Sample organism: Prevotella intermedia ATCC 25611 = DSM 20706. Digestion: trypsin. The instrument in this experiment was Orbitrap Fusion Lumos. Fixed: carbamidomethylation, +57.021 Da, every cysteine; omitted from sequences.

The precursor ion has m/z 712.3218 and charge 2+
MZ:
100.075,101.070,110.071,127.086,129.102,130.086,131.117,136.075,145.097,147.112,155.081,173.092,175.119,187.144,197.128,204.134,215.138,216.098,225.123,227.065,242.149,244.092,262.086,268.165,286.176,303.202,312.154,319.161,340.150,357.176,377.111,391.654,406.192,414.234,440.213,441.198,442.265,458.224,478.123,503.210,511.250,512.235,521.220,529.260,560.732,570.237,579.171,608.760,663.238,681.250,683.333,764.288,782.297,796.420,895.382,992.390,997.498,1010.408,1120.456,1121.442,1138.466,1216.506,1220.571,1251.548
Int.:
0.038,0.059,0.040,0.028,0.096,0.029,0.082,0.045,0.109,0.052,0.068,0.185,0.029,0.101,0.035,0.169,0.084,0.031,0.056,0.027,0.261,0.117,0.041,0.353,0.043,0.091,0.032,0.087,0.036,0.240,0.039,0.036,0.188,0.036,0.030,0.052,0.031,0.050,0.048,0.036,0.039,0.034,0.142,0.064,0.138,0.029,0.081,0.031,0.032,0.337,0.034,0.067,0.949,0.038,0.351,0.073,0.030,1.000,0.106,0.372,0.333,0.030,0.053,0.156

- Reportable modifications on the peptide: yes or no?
  Negative.

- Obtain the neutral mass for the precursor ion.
  1422.629 Da; that is (m/z − 1.00728) times 2.

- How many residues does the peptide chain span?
  13 residues.

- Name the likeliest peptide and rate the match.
  * ATLQDITCDSDGK [0.99]

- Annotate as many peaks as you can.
  m/z 1010.408: y_9
m/z 782.297: y_7
m/z 1121.442: y_10-NH3
m/z 268.165: b_3-H2O
m/z 895.382: y_8
m/z 681.250: y_6
m/z 1138.466: y_10
m/z 242.149: LQ internal
m/z 357.176: LQD internal
m/z 406.192: y_4
m/z 173.092: b_2
m/z 204.134: y_2
m/z 1251.548: y_11
m/z 521.220: y_5
m/z 560.732: y_10-H2O++
m/z 244.092: QD internal
m/z 145.097: a_2
m/z 1120.456: y_10-H2O
m/z 187.144: TL-CO internal
m/z 129.102: y_1-H2O
m/z 319.161: y_3
m/z 215.138: TL internal
m/z 992.390: y_9-H2O
m/z 155.081: b_2-H2O
m/z 764.288: y_7-H2O
m/z 529.260: b_5
m/z 101.070: imm. Q
m/z 147.112: y_1
m/z 458.224: TLQD internal
m/z 478.123: CDSD internal
m/z 286.176: b_3
m/z 262.086: TC internal
m/z 511.250: b_5-H2O
m/z 377.111: TCD internal
m/z 414.234: b_4
m/z 391.654: y_7++
m/z 503.210: y_5-H2O
m/z 197.128: TL-H2O internal
m/z 512.235: b_5-NH3
m/z 663.238: y_6-H2O
m/z 216.098: QD-CO internal
m/z 130.086: y_1-NH3

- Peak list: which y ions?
  y1, y2, y3, y4, y5, y6, y7, y8, y9, y10 and y11.

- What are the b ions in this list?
  b2, b3, b4 and b5.

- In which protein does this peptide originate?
  Biosynthetic arginine decarboxylase (speA, A0A246EVF7), residues 492 to 504.